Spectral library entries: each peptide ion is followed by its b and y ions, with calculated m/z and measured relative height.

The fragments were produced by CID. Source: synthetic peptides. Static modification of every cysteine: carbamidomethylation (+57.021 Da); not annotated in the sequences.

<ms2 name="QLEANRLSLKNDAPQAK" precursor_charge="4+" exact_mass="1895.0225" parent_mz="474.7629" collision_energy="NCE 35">
<mz>147.113 218.150 222.134 242.150 257.653 291.159 315.166 346.208 356.690 371.193 385.228 395.559 413.233 423.242 436.235 442.230 443.261 447.593 485.263 485.607 492.777 513.291 514.298 517.614 536.293 556.273 560.301 577.338 583.980 589.995 592.835 629.325 634.359 691.873 712.374 727.392 727.907 743.368 763.426 825.458 871.463 875.466 884.489 912.490 1025.574 1071.579</mz>
<rel_int>2 3 10 4 2 1 2 3 1 1 2 2 1 6 4 3 100 19 1 28 6 13 38 3 25 2 2 3 20 7 6 21 8 5 1 1 1 12 1 1 1 1 1 2 1 1</rel_int>
<ion>"y1" "y2" "y4²⁺" "b2" "y5²⁺" "y8³⁺" "y6²⁺" "y3" "b6²⁺" "b3" "b10³⁺" "y11³⁺" "b7²⁺" "b11³⁺" "y8²⁺" "b4" "y4" "y12³⁺" "b13³⁺" "y13³⁺" "y9²⁺" "b9²⁺" "y5" "b14³⁺" "y10²⁺" "b5" "b15³⁺" "b10²⁺" "b16³⁺" "y16³⁺" "y11²⁺" "y6" "b11²⁺" "b12²⁺" "b6" "b13²⁺" "y13²⁺" "y7" "y14²⁺" "b7" "y8" "b16²⁺" "y16²⁺" "b8" "b9" "y10"</ion>
</ms2>

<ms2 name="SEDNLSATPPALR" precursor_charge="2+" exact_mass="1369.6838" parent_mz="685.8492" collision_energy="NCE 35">
<mz>217.082 288.203 332.109 359.240 363.219 446.152 456.293 520.298 553.346 559.236 577.812 642.333 646.268 654.393 717.305 725.430 812.462 818.353 915.405 925.547 1012.458 1039.589 1083.495 1154.616 1196.579</mz>
<rel_int>1 1 1 1 1 2 3 1 100 22 1 1 7 39 8 20 49 32 1 4 1 1 2 1 2</rel_int>
<ion>"b2" "y2" "b3" "y3" "y7²⁺" "b4" "y4" "y10²⁺" "y5" "b5" "y11²⁺" "y12²⁺" "b6" "y6" "b7" "y7" "y8" "b8" "b9" "y9" "b10" "y10" "b11" "y11" "b12"</ion>
</ms2>

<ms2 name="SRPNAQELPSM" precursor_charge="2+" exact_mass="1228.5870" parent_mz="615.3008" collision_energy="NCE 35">
<mz>237.090 244.140 334.143 341.193 392.191 447.227 448.733 455.236 497.259 526.273 540.775 576.270 654.332 704.328 775.365 783.374 889.408 896.458 986.461 993.511 1080.543</mz>
<rel_int>3 3 52 1 1 7 5 1 7 4 10 2 5 2 1 11 1 100 7 1 1</rel_int>
<ion>"y2" "b2" "y3" "b3" "b7²⁺" "y4" "b8²⁺" "b4" "b9²⁺" "b5" "b10²⁺" "y5" "b6" "y6" "y7" "b7" "y8" "b8" "y9" "b9" "b10"</ion>
</ms2>

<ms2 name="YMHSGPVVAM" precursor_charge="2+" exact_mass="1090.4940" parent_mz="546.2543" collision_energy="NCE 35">
<mz>221.095 288.615 295.111 320.164 337.142 386.676 399.202 419.232 432.170 436.210 464.723 471.729 516.285 519.202 573.307 576.224 660.339 673.276 772.345 797.397 871.413 928.438 942.450</mz>
<rel_int>43 1 1 10 1 1 2 1 5 18 3 100 3 37 1 2 3 1 34 4 98 1 49</rel_int>
<ion>"y2" "b5²⁺" "b2" "y3" "b6²⁺" "b7²⁺" "y8²⁺" "y4" "b3" "b8²⁺" "y9²⁺" "b9²⁺" "y5" "b4" "y6" "b5" "y7" "b6" "b7" "y8" "b8" "y9" "b9"</ion>
</ms2>